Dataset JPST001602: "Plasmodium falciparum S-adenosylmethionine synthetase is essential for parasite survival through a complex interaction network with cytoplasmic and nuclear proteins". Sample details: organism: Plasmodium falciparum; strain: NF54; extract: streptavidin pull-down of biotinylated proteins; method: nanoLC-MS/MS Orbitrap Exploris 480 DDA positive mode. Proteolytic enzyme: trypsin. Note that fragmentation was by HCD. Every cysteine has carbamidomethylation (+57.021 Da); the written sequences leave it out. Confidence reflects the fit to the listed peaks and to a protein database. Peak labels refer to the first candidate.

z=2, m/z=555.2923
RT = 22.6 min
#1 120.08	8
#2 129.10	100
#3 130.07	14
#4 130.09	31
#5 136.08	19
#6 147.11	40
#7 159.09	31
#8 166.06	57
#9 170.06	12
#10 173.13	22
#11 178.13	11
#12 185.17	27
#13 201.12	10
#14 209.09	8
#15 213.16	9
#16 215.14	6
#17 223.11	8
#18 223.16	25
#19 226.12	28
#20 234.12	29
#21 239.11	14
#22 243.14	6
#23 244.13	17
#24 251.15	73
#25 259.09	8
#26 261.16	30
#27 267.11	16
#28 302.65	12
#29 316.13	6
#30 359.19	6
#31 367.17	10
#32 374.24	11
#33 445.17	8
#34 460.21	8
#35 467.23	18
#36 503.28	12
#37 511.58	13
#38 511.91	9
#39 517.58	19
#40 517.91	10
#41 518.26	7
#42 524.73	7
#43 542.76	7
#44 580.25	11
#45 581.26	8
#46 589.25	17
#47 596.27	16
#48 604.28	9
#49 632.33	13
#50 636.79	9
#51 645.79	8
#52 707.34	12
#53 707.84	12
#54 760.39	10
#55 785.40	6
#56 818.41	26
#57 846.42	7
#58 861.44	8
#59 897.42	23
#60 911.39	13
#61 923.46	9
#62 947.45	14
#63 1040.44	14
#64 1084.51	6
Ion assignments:
147.11 → y1+ +K
897.42 → y7+
213.16 → b2+ +LV
129.10 → y1-H2O+
130.09 → y1-NH3+
185.17 → a2+
136.08 → Y immonium
Hits:
- LVSYIEEEK - 90%
Chemical formula: C50H80N10O18
Precursor mass error: +4.4 ppm
Backbone bonds with an ion: 2 of 8
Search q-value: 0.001
Neutral mass: 1108.570 Da
Apparently also in the isolation window: IHTVEHEWEELNK (3+), giving b2+ 251.15, y2+ 261.16, y3+ 374.24, y4+ 503.28, y5+ 632.33, y6+ 818.41, b7+ 846.42, y7+ 947.45, y8+ 1084.51